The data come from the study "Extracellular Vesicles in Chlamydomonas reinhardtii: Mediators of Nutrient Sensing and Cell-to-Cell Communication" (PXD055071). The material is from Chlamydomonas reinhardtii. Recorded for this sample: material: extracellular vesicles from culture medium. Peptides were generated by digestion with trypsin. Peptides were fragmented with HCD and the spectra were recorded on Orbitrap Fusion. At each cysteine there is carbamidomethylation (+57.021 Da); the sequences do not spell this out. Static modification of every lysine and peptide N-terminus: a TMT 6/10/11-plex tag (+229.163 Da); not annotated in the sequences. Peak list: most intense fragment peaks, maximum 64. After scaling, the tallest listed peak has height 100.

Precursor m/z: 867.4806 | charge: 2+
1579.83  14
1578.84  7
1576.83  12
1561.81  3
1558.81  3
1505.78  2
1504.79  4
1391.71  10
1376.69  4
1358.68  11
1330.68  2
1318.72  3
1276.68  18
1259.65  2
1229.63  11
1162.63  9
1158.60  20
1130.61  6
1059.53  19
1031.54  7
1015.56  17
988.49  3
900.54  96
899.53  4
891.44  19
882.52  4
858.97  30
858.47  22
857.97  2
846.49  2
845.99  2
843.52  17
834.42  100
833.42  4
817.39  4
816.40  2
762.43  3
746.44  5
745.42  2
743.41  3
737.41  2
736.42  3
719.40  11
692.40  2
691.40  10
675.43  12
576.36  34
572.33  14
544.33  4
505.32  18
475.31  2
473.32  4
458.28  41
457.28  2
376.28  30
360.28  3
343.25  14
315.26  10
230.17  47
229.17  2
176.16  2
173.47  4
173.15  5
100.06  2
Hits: {"LDNFDGPAVAEK": 0.99}
Modifications: only the fixed ones; Elemental formula: C72[13C]8H126N16[15N]2O24; Precursor error: +3.7 ppm; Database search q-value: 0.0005; Source protein: Clathrin heavy chain (CHLRE_02g101400v5, A0A2K3E2B8); Stretches of unproven order: none
Fragment matches:
230.17 → intact tag
315.26 → a1
343.25 → b1
376.28 → y1
458.28 → b2
505.32 → y2
544.33 → a3
572.33 → b3
576.36 → y3
675.43 → y4
691.40 → a4
719.40 → b4
816.40 → b5-H2O
817.39 → b5-NH3
834.42 → b5
843.52 → y6
858.47 → p-H2O^2+
858.97 → p-NH3^2+
882.52 → y7-H2O
891.44 → b6
900.54 → y7
988.49 → b7
1015.56 → y8
1031.54 → a8
1059.53 → b8
1130.61 → a9
1158.60 → b9
1162.63 → y9
1229.63 → b10
1259.65 → y10-NH3
1276.68 → y10
1330.68 → a11
1358.68 → b11
1391.71 → y11